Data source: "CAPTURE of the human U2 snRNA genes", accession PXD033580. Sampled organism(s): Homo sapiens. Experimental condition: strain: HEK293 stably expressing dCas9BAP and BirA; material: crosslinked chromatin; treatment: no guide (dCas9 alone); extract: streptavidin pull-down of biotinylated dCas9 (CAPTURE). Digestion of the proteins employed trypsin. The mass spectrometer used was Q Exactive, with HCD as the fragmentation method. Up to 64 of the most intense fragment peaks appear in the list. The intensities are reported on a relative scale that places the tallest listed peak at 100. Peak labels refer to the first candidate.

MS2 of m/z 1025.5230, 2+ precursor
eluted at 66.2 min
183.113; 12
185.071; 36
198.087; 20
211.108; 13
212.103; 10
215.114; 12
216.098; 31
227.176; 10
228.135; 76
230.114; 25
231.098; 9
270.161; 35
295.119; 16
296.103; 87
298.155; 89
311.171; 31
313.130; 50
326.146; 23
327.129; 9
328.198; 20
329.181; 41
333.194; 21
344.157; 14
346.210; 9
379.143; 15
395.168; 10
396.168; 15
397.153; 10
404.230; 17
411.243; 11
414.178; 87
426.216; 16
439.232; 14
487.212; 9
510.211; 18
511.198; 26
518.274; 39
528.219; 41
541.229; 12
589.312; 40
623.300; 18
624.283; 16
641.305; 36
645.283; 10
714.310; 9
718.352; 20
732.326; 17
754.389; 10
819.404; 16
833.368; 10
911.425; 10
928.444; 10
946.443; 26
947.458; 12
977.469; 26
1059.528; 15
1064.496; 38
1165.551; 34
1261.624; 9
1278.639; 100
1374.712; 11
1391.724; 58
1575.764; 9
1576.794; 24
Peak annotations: -
Match: unidentified
Neutral mass: 2049.031 Da